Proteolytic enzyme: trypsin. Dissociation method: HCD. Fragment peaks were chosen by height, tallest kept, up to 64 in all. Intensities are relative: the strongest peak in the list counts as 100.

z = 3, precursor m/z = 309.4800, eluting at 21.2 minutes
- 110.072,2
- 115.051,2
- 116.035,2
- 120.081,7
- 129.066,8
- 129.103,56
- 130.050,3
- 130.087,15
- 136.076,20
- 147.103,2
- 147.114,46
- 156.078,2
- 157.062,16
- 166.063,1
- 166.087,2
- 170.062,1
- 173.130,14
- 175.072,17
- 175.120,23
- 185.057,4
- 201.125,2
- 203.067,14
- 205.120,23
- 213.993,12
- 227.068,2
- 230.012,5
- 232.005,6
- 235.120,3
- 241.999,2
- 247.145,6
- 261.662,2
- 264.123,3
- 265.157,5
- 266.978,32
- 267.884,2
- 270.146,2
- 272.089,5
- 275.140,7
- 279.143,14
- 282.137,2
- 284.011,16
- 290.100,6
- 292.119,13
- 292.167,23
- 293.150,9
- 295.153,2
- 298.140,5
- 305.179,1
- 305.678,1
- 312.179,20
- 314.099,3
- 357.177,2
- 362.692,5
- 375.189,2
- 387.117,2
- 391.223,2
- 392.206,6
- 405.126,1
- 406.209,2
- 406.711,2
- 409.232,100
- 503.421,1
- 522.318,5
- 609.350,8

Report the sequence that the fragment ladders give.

The precursor has m/z 309.4800 and charge 3+, which gives a neutral mass of 925.418 Da.

y-ion series, C-terminus onward, starting at 19.018 (water plus a proton):
y1 175.120: +156.102 = R
y2 312.179: +137.059 = H
y3 409.232: +97.053 = P
y4 522.318: +113.086 = L/I
y5 609.350: +87.032 = S
Delta mass, final y ion to intact peptide (MH+): 317.08 = residues not identified by this step

b ladder, read from the N-terminal end, beginning with a proton (1.007):
b2 203.067: +202.060 = tentatively A + M, or D + S, order unknown
b4 405.126: +202.059 = tentatively A + M, or D + S, order unknown

Joining the ladders at b 203.067 and y 609.350: 115.02 = D

Combined: [202.060 Da]DSLPHR. These steps give only the mass of each gap. Read L as L or I.

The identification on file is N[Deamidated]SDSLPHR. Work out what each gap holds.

202.060 Da is N[Deamidated]S, whose residues add up to 202.059.
Peptide mass: 925.425 Da (calculated).

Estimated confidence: very likely
Identified fragments:
175.120	y1+ +R
312.179	y2+ +H
409.232	y3+ +P
205.120	y3++
522.318	y4+ +L
261.662	y4++
609.350	y5+ +S
305.179	y5++
362.692	y6++ +D
406.209	y7++ +S
203.067	b2+ +N[Deamidated]S
405.126	b4+ +DS
295.153	y2-NH3+
391.223	y3-H2O+
392.206	y3-NH3+
185.057	b2-H2O+
387.117	b4-H2O+
175.072	a2+
290.100	a3+
110.072	imm H